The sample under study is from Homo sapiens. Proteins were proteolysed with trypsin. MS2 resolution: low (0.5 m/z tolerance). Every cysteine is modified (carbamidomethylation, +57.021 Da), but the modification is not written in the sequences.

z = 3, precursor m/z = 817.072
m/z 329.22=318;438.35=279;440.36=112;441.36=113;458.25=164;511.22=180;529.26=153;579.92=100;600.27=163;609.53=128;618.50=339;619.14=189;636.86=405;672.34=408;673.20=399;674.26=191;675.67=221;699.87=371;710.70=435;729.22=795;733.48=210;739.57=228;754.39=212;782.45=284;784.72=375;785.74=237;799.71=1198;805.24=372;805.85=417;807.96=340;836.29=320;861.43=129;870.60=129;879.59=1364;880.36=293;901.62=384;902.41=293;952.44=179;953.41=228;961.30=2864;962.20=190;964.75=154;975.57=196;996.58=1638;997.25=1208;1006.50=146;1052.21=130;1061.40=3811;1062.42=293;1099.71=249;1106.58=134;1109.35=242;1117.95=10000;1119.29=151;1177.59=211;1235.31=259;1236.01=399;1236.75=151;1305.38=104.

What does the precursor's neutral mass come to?
Subtract 1.00728 from the m/z and multiply the result by 3: 2448.194 Da.

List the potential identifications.
SQLEAYSTLLANM[Oxidation]GSLSQTPGHK
Est. probability: 99%
Alternative assignments: none in contention

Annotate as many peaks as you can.
329.22: b3 | 438.35: y4 | 636.86: y12++ | 672.34: y13++ | 754.39: y7 | 879.59: y17++ | 961.30: y18++ | 996.58: y19++ | 1061.40: y20++ | 1117.95: y21++ | 1177.59: b11

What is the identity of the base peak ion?
At m/z 1117.95 the ion is y21++, which denotes the last 21 residues (LEAYSTLLANMGSLSQTPGHK), charge 2+.

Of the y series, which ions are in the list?
y4, y7, y12, y13, y17, y18, y19, y20 and y21.

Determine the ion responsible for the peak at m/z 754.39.
The m/z 754.39 peak is y7, meaning the last 7 residues (SQTPGHK), charge 1+.